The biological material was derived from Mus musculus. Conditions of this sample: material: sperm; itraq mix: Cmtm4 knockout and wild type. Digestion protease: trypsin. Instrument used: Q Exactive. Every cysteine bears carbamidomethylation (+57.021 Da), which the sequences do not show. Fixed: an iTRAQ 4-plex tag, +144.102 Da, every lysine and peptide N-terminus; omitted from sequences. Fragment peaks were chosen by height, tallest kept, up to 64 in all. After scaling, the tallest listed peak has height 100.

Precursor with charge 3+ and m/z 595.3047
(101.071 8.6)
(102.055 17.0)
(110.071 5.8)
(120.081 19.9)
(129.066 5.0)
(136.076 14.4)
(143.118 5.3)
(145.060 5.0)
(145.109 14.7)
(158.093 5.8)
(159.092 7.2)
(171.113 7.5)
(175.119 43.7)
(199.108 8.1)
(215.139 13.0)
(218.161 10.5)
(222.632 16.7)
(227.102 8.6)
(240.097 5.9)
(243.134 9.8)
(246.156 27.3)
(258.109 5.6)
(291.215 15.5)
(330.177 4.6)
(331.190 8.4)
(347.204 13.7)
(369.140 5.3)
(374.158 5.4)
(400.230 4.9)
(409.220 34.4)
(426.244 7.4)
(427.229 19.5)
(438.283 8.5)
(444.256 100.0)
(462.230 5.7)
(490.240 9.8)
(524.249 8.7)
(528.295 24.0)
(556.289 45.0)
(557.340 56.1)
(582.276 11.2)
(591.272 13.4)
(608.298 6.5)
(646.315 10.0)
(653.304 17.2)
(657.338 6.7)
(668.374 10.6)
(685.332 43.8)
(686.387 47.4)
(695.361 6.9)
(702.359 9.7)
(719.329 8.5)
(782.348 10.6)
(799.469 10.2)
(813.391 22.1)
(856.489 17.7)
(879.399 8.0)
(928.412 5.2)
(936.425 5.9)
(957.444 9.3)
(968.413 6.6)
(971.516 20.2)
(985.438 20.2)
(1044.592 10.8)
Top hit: TYFEQN(+0.98)GLELPTAR - almost certain, 99%
Mods: deamidation on N6
Precursor mass error: +0.7 ppm
Bonds covered: 12 of 13
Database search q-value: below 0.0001
Protein match: Coiled-coil domain-containing protein 39 (Ccdc39, Q9D5Y1)
Location: 857-870
Organism: Mus musculus
Neutral mass: 1782.892 Da
Residues the ladder does not order: T12-A13
Peaks accounted for: imm(Q) = 101.071, imm(E) = 102.055, imm(F) = 120.081, imm(Y) = 136.076, GL-CO internal = 143.118, tag ion = 145.109, y1-NH3 = 158.093, GL internal = 171.113, y1 = 175.119, PT internal = 199.108, LE-CO internal = 215.139, a1 = 218.161, y4^2 = 222.632, EQ-H2O internal = 240.097, LE internal = 243.134, b1 = 246.156, EQ internal = 258.109, y3-NH3 = 330.177, y3 = 347.204, b2 = 409.220, y4-H2O = 426.244, y4-NH3 = 427.229, y4 = 444.256, a3 = 528.295, b3 = 556.289, y5 = 557.340, a4 = 657.338, y6-H2O = 668.374, b4 = 685.332, y6 = 686.387, y7 = 799.469, b5 = 813.391, y8 = 856.489, b6 = 928.412, a7 = 957.444, b7-NH3 = 968.413, y9 = 971.516, b7 = 985.438